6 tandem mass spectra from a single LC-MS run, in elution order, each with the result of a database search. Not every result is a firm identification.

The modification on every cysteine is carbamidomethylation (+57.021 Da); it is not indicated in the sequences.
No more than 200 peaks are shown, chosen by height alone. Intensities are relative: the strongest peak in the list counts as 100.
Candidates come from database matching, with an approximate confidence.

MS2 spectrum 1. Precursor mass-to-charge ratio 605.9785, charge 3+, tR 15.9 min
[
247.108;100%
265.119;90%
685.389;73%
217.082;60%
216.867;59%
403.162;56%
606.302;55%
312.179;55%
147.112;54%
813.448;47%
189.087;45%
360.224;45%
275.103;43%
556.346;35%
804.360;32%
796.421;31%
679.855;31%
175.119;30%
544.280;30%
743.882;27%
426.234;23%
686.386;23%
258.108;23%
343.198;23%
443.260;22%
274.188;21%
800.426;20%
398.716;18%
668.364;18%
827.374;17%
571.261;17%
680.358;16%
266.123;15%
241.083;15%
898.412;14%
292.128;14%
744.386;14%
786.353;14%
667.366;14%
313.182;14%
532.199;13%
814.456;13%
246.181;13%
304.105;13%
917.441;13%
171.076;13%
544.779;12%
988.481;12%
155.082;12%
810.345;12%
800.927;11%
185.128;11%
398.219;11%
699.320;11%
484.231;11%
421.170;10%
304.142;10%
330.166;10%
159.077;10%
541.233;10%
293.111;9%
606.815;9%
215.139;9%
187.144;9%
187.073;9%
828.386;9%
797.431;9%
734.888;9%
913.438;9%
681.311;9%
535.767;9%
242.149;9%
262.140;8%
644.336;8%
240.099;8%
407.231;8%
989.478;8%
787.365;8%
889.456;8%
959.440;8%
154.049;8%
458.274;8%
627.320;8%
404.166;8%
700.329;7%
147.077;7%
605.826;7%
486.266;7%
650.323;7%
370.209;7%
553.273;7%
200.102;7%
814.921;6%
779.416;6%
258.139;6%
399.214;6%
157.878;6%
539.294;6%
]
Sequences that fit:
  SEIQAEQDRKVEEVR: confident
Peak labels:
mz,ion
175.119,y1
189.087,a2
217.082,b2
274.188,y2
330.166,b3
458.274,y7++
644.336,y10++
679.855,y11++
680.358,y11++ isotope
743.882,y12++
744.386,y12++ isotope
800.426,y13++
800.927,y13++ isotope

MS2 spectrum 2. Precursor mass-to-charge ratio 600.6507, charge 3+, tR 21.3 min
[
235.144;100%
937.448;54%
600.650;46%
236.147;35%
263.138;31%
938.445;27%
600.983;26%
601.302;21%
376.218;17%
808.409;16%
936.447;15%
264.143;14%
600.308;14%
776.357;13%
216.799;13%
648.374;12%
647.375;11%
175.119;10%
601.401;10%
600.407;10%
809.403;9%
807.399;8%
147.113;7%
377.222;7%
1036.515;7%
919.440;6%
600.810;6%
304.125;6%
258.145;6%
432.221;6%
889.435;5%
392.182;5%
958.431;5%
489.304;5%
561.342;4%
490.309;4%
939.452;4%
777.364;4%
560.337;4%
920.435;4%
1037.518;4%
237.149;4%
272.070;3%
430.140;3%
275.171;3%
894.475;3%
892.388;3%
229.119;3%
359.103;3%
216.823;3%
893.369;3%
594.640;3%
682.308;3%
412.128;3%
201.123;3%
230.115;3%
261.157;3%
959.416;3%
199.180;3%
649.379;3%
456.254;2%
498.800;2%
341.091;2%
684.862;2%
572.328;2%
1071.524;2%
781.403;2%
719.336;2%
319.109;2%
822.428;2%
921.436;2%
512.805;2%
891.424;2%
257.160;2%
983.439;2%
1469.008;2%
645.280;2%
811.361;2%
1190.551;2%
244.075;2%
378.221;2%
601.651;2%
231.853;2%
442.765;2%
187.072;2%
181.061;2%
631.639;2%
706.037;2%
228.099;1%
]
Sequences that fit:
  ARRPETSLLGGTEAGER: fairly confident
Peak labels:
mz,ion
175.119,y1
432.221,y4
456.254,b8++
512.805,b9++
594.640,precursor-H2O+++
600.650,precursor+++
600.983,precursor+++ isotope
645.280,y6-NH3
684.862,b13++
719.336,y7
776.357,y8
777.364,y8 isotope
781.403,b7-NH3
889.435,y9
894.475,b8-NH3
1071.524,y11-H2O
Likely also present: YVECSALTQK/2 at m/z 599.79, with y1 147.113, b2 263.138, y2 275.171, y3 376.218, b3 392.182, y4 489.304, y5 560.337, y6 647.375, y7 807.399, y8 936.447

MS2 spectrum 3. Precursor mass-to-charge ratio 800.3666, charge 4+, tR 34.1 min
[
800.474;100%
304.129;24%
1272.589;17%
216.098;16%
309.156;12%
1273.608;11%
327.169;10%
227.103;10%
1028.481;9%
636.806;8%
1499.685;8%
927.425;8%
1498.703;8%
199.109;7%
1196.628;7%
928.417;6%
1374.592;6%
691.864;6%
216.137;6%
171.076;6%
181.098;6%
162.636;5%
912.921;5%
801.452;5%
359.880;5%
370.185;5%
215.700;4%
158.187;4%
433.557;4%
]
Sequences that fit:
  TNSDSALHQSTMTPTQPEPFTGGSQDAHQK: tentative
Peak labels:
mz,ion
216.098,b2
309.156,int(PTQ-H2O)
327.169,int(PTQ)
636.806,y12++
912.921,y17++
927.425,y9
1028.481,y10
1272.589,y12
1374.592,b13
1498.703,y14

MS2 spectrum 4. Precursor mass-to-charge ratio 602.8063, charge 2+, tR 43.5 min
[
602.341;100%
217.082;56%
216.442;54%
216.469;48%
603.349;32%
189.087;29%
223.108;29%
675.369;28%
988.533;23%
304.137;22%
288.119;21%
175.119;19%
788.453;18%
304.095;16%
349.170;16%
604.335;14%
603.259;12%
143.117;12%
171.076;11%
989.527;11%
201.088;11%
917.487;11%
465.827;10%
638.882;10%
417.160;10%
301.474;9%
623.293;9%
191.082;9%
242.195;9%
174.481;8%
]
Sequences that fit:
  SEAELAAALSDK: fairly confident
Peak labels:
mz,ion
189.087,a2
201.088,int(EA)
217.082,b2
288.119,b3
349.170,y3
417.160,b4
675.369,y7
788.453,y8
917.487,y9
988.533,y10

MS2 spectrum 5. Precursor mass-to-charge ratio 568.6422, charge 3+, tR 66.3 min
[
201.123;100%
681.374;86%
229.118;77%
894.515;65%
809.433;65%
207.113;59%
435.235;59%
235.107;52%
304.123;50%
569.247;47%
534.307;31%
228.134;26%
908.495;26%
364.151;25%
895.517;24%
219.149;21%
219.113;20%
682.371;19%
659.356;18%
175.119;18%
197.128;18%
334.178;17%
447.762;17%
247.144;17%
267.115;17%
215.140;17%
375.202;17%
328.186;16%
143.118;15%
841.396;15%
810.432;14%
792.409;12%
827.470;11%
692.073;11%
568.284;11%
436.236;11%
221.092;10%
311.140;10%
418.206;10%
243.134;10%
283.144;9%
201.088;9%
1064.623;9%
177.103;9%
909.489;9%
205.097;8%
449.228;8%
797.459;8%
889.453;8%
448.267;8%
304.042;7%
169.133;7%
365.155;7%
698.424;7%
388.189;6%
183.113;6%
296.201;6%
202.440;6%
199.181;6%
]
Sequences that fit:
  YAEIYGIPSAHTLLR: fairly confident
Peak labels:
mz,ion
175.119,y1
207.113,a2
235.107,b2
334.178,int(IYG)
364.151,b3
365.155,b3 isotope
447.762,y8++
448.267,y8++ isotope
797.459,y7
889.453,b8-H2O
894.515,y8
895.517,y8 isotope
1064.623,y10

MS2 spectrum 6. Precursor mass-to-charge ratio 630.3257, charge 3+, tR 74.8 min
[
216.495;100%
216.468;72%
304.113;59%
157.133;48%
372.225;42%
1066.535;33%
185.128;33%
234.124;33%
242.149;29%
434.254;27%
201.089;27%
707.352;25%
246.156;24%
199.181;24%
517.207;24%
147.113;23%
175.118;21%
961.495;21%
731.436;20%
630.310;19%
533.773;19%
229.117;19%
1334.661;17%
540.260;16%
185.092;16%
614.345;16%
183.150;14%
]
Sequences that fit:
  ALIQYFSPYVSADMRK: fairly confident
Peak labels:
mz,ion
147.113,y1
157.133,a2
185.128,b2
434.254,y3
533.773,y9++
707.352,y6
1066.535,y9

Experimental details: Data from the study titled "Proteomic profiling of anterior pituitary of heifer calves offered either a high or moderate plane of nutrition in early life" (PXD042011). The sample was prepared from Bos taurus. The study asks how an enhanced plane of nutrition in early life affects the anterior pituitary proteome of heifer calves. Calves were fed a high or moderate plane of nutrition from 3 to 21 weeks of age. Anterior pituitary tissue was then harvested for label-free proteomics. Frozen pituitary tissue was bead-homogenised and the protein extracted, then digested with the PreOmics iST kit. Label-free LC-MS/MS used an M-Class UPLC coupled to a Q Exactive HF-X in random order. Proteins were quantified with MaxQuant. Experimental condition: material: anterior pituitary; time: 21 weeks of age. Digested with trypsin. Method used for fragmentation: HCD.